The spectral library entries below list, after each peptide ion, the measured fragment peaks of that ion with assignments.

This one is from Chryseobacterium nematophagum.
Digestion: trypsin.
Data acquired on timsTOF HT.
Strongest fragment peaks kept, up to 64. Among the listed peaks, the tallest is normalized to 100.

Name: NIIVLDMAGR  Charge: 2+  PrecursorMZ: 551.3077
201.144, 4%
227.177, 4% = internal II
271.113, 5%
297.083, 3%
336.226, 3%
341.209, 4%
341.219, 5% = b3
381.205, 4% = y7(2+)
381.242, 3%
399.179, 5%
411.260, 4%
434.203, 3%
434.217, 39% = y4
441.185, 3%
441.267, 3% = internal IVLD
444.271, 3%
444.282, 4%
457.294, 3%
487.249, 5%
487.771, 3%
508.284, 4%
522.302, 3%
526.273, 3%
531.306, 7%
532.269, 3%
538.287, 3%
542.790, 5% = precursor-17(2+)
549.240, 17% = y5
549.255, 21%
559.228, 4%
579.260, 3%
580.308, 3%
581.300, 5%
628.397, 6%
630.326, 4%
659.374, 4%
662.327, 71% = y6
662.349, 14%
663.302, 3%
663.803, 3%
668.394, 3% = b6
673.291, 3%
674.404, 3%
677.379, 4%
691.338, 3%
707.306, 3%
708.390, 3%
715.440, 12%
738.862, 4%
739.740, 6%
761.400, 100% = y7
771.400, 4%
828.493, 3%
828.509, 9%
828.532, 3%
857.456, 3% = y8-17
870.461, 3% = b8
874.447, 3%
874.480, 98% = y8
874.502, 24%
956.518, 3%
966.396, 3%
969.481, 4%
997.561, 11%
Match confidence: confident, 99%

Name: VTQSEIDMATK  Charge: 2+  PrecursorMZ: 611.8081
311.172, 12% = b3-18
314.170, 18%
327.132, 6%
356.177, 6%
396.219, 8%
414.195, 6%
450.239, 25% = y4
467.230, 6%
475.291, 6%
476.203, 6%
500.235, 9%
502.741, 22% = y9-18(2+)
503.242, 27% = y9-18(2+) iso1
503.737, 6%
516.184, 7%
523.729, 12%
540.768, 6%
553.261, 14% = y10-18(2+)
565.257, 29%
565.272, 30% = y5
571.279, 8%
572.255, 6%
576.236, 8%
581.884, 7%
591.628, 7%
595.323, 7%
602.762, 8%
602.801, 10% = precursor-18(2+)
633.292, 7%
661.293, 8%
672.817, 6%
678.347, 47% = y6
720.345, 17%
731.367, 6%
757.316, 8%
758.384, 7%
784.344, 21%
791.347, 17%
795.356, 6%
796.390, 8%
807.394, 33% = y7
810.359, 8%
819.417, 8%
824.404, 8%
845.457, 8%
862.454, 8%
876.401, 15% = y8-18
880.445, 8%
883.411, 18%
890.420, 6%
894.424, 100% = y8
908.444, 10%
961.391, 7%
1005.449, 27% = y9-17
1022.465, 11%
1022.483, 69% = y9
1023.510, 8%
1088.499, 16%
1123.523, 17% = y10
1123.541, 18%
1133.517, 8%
1221.584, 35%
1222.542, 28%
1222.629, 39%
Match confidence: confident, 99%